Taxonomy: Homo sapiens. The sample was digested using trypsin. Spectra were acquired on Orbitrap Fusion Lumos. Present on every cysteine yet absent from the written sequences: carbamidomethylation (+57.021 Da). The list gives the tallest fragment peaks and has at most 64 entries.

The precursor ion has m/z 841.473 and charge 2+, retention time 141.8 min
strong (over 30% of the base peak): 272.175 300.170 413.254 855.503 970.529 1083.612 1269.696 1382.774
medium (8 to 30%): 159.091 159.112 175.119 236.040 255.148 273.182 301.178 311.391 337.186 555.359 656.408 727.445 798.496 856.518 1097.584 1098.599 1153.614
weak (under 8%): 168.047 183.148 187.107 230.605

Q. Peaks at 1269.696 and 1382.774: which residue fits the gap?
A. For a gap of 113.078, the match is leucine or isoleucine (L/I), with residue mass 113.084.

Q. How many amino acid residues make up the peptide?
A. 15 residues.

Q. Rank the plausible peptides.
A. WLLWLDGAATPVALR (99%)

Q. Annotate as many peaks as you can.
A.
* 159.091 = imm W
* 175.119 = y1
* 272.175 = a2
* 300.170 = b2
* 413.254 = b3
* 555.359 = y5
* 656.408 = y6
* 727.445 = y7
* 855.503 = y9
* 970.529 = y10
* 1083.612 = y11
* 1269.696 = y12
* 1382.774 = y13